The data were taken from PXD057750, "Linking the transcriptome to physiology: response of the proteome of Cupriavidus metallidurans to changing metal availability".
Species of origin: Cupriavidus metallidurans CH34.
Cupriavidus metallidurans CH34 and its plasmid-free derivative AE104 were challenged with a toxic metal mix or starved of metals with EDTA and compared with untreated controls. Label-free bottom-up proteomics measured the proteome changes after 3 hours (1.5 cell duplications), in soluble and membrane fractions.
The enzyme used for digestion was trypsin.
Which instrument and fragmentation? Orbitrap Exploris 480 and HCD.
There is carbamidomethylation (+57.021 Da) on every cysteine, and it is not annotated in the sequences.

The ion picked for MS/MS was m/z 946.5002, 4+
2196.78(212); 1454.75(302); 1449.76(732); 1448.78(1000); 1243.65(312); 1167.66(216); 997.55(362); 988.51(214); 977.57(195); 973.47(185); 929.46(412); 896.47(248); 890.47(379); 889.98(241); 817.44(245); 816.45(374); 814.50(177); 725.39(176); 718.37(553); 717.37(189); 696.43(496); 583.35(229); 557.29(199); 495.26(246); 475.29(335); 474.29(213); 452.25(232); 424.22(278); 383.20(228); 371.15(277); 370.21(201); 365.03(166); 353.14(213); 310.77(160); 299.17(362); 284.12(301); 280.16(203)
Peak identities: 814.50 (y8), 977.57 (y9), 1448.78 (y14), 583.35 (b6), 696.43 (b7), 997.55 (b10), 1167.66 (b12), 1454.75 (b15), 452.25 (b5-H2O), 284.12 (internal-PDA), 371.15 (internal-DPSA), 383.20 (internal-VPDA)
First choice: APVTTLIVSDVAGDDPSAIASGPTVPDASTYADALAILK [60%]
Precursor neutral mass: 3781.972 Da